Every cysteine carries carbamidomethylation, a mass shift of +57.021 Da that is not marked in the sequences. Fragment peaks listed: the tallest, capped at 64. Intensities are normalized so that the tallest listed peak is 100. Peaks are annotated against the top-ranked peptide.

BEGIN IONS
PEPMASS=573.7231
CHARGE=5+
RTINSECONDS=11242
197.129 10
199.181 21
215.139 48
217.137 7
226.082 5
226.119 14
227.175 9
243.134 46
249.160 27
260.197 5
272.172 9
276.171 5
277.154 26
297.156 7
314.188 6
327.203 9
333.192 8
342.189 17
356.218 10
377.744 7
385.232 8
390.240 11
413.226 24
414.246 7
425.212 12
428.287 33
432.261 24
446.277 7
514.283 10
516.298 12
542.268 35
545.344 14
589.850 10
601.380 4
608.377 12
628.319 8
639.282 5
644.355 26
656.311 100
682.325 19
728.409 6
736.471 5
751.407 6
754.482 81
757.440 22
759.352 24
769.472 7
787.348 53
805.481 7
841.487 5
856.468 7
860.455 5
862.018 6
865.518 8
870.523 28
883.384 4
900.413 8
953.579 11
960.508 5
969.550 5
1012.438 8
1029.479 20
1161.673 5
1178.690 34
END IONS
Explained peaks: b6 656.311 | y7 754.482 | b7 787.348 | int LE-CO 215.139 | int LE 243.134 | b5 542.268 | y11 1178.690 | y4 428.287 | b4 413.226 | int GFKV 432.261 | a7 759.352 | int IL-CO 199.181 | b9 1029.479 | b3 342.189 | int PQ 226.119 | int PQAQ 425.212 | int PTKPAL 608.377 | y9 953.579 | int LEI 356.218 | int VP 197.129 | y11²⁺ 589.850 | int IL 227.175 | int PTK 327.203 | a6 628.319 | int GFK 333.192 | y8-NH3 865.518 | a4 385.232 | y7²⁺ 377.744 | int LGFK 446.277 | y15²⁺ 805.481 | int PQA 297.156 | y16²⁺ 862.018 | int FK 276.171 | b6-NH3 639.282 | y7-H2O 736.471 | y2 260.197 | y11-NH3 1161.673
Match: RNAAENMLEILGFKVPQAQPTKPALK
Conf.: firm
Calculated mass: 2863.5742 Da
Precursor mass error: +1.7 ppm
Share of listed intensity explained: 71%
Bond coverage: 13 of 25
Protein: Double-stranded RNA-binding protein Staufen homolog 1 (STAU1, O95793)
Location: 342-367
Protein's organism: Homo sapiens
Measured neutral mass: 2863.579 Da

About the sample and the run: Sample: Homo sapiens. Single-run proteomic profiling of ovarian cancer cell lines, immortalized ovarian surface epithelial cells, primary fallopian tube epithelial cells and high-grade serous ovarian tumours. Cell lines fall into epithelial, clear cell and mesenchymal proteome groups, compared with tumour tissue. Cleaved with trypsin. Ion dissociation was performed by HCD.